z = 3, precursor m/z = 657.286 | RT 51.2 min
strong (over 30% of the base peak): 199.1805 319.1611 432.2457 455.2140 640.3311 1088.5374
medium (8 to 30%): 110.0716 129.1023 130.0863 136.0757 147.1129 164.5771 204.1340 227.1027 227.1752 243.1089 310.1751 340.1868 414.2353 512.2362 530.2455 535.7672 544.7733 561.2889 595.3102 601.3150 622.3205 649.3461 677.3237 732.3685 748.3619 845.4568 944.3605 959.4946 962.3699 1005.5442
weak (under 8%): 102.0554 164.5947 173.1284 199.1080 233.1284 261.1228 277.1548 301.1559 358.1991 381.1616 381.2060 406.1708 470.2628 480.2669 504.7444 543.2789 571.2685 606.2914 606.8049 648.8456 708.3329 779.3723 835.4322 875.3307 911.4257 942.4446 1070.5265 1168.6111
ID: EESRDEESPYAASLYHS - fairly confident
Calculated monoisotopic mass: 1968.8337 Da
Intensity explained: 12%
Cleavages seen: 8 of 16
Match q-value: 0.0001
Order not fixed by the main ion series: E1-E7, S13-L14, H16-S17
Assignments: 102.0554 (a1); 110.0716 (immonium H); 136.0757 (immonium Y); 243.1089 (y2); 406.1708 (y3); 504.7444 (y9 2+); 606.2914 (y5); 677.3237 (y6); 748.3619 (y7); 875.3307 (b7); 911.4257 (y8); 944.3605 (b8-H2O); 962.3699 (b8)
Probably mixed in: IIENLHDVAYK, 2+, precursor 657.86. Ions: 147.1129 (y1); 227.1752 (b2); 310.1751 (y2); 470.2628 (b4); 595.3102 (y5); 732.3685 (y6); 835.4322 (b7); 845.4568 (y7); 959.4946 (y8); 1088.5374 (y9)

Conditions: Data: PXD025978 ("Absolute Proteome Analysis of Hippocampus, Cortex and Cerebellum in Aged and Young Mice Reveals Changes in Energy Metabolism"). Sampled organism(s): Mus musculus. Recorded for this sample: strain: C57BL/10J; extract: SDS lysate, MED FASP LysC and trypsin digest. The digesting enzyme was trypsin. Instrument: Q Exactive HF; fragmentation: HCD.